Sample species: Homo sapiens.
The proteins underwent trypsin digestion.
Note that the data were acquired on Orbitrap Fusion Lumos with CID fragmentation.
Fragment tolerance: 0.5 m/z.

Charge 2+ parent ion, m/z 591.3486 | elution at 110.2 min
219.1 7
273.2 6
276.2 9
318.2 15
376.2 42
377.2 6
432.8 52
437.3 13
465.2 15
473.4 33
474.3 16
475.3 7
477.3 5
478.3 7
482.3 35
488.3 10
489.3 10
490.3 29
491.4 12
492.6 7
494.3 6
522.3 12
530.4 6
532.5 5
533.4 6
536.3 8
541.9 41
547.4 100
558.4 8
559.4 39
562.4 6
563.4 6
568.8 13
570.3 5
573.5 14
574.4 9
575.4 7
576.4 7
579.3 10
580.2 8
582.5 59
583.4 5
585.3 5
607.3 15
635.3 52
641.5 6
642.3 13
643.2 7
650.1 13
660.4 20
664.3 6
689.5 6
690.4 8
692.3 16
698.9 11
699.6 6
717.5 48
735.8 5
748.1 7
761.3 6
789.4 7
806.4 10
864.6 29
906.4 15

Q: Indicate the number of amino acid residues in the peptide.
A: Its length is 9 residues.

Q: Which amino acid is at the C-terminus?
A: That is lysine (K).

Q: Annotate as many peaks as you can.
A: 376.2 (y_1), 490.3 (y_2), 547.4 (y_3), 660.4 (y_4), 717.5 (y_5), 864.6 (y_6), 432.8 (y_6^2+), 482.3 (y_7^2+), 219.1 (b_2), 318.2 (b_3), 465.2 (b_4), 522.3 (b_5), 635.3 (b_6), 692.3 (b_7), 806.4 (b_8), 530.4 (y_3-17), 789.4 (b_8-17), 437.3 (a_4), 494.3 (a_5), 607.3 (a_6), 664.3 (a_7), 582.5 (p-18^2+), 377.2 (y_1 isotope), 491.4 (y_2 isotope)

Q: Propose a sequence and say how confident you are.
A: FAVFGLGNK(+229.16) (99%)

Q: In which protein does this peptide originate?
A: NADPH--cytochrome P450 reductase (POR, P16435), residues 168 to 176.

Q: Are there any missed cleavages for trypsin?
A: The peptide contains none.

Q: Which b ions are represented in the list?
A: b2, b3, b4, b5, b6, b7 and b8.